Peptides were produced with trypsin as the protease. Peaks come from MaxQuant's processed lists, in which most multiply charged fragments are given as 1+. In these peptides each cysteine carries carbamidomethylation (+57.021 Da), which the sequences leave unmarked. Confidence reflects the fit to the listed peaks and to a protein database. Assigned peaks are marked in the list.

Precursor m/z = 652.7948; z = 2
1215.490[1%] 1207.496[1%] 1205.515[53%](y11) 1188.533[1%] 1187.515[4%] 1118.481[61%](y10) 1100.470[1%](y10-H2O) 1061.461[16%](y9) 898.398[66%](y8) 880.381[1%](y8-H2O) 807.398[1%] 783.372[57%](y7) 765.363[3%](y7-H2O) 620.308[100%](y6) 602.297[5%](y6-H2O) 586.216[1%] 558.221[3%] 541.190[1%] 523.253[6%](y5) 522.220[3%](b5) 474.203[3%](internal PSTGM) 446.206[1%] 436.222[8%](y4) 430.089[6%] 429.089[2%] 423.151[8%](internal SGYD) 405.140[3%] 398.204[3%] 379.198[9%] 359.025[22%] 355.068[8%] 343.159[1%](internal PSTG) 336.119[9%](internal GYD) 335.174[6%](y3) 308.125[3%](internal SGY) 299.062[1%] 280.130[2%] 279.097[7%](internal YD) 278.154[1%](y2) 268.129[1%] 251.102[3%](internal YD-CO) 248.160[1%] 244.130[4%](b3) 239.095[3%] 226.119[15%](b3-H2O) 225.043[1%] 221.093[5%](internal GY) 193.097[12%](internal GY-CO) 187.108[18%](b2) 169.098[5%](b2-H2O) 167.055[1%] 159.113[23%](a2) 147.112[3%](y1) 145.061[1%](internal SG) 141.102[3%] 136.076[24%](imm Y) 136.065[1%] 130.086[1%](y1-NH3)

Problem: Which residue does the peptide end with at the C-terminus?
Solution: That is lysine (K).

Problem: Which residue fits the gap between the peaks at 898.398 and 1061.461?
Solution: That is a gap of 163.063, so it matches tyrosine (Y) (residue mass 163.063).

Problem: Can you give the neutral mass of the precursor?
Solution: First m/z − 1.00728, then × 2: 1303.575 Da.

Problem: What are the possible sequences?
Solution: VSGYDYPSTGMK
Assignment confidence: 99%
Not ruled out: nothing close

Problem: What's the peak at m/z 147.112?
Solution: The peak at m/z 147.112 is assigned to y1, which represents the last residue (K), charge 1+.

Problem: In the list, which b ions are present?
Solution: b2, b3 and b5.

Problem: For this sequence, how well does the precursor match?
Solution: Calculated m/z: 652.7950; error: -0.3 ppm.

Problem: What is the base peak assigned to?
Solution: The peak at m/z 620.308 comes from y6, that is, the last 6 residues (PSTGMK), charge 1+.